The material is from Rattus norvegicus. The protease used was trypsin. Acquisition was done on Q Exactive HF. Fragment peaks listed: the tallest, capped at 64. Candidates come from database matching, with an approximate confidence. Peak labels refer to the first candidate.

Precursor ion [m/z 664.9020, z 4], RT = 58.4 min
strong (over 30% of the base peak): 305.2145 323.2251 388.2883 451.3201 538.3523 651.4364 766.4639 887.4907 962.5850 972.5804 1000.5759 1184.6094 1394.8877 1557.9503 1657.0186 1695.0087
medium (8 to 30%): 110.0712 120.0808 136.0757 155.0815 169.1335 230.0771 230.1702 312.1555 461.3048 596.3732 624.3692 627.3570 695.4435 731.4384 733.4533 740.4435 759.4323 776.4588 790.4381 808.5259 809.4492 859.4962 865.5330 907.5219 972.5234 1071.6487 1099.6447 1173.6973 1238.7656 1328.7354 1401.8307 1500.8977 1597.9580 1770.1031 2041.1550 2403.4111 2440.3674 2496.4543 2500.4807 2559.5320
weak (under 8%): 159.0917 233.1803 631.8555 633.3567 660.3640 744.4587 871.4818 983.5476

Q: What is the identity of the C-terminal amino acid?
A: The residue is lysine (K).

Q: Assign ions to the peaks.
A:
imm(Y): 136.0757
whole tag: 305.2145
int PVD: 312.1555
y1: 451.3201
y2: 538.3523
int YK[+304.2071]: 596.3732
y3: 651.4364
b5: 660.3640
int VYK[+304.2071]: 695.4435
a6: 731.4384
int K[+304.2071]PVD: 744.4587
b6: 759.4323
y4: 766.4639
int IVYK[+304.2071]: 808.5259
a7: 859.4962
y5: 865.5330
b7: 887.4907
y6: 962.5850
a8: 972.5804
b8-NH3: 983.5476
b8: 1000.5759
a9: 1071.6487
b9: 1099.6447
y7: 1394.8877
y8: 1557.9503
y9: 1657.0186
b11: 1695.0087
y10: 1770.1031

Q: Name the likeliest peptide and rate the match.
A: [+304.2071]-PGGGSVQIVYK[+304.2071]PVDLSK[+304.2071]
Posterior probability: 99%

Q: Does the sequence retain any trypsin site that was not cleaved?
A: Missed sites: 0.

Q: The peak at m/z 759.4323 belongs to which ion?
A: The signal at m/z 759.4323 is annotated b6: the first 6 residues (PGGGSV), charge 1+.

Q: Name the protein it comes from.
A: Microtubule-associated protein (Mapt, F1LST4), residues 612 to 628.